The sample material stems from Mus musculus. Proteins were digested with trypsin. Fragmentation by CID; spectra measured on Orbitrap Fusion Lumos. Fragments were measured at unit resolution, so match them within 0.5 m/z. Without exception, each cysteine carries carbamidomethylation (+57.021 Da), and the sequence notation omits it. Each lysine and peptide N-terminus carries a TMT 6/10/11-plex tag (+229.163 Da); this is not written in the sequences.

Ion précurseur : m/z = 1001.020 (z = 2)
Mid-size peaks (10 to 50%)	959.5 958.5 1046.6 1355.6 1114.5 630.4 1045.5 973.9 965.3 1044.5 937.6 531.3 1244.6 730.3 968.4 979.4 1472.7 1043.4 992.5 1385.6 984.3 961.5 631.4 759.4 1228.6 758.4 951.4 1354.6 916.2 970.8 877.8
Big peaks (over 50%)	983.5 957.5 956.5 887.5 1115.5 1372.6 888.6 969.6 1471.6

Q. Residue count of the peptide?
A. It has 16 residues.

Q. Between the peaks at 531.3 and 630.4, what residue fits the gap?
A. The distance between the peaks is 99.1, which fits the residue mass of valine (V), 99.1.

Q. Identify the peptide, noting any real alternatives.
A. STLVQEASPELSPEER - 0.99

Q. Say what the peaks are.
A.
531.3 → b3
630.4 → b4
730.3 → y6
758.4 → b5
887.5 → b6
956.5 → y8
1043.4 → y9
1045.5 → b8
1114.5 → y10
1354.6 → y12-NH3
1471.6 → b12
1472.7 → b12+i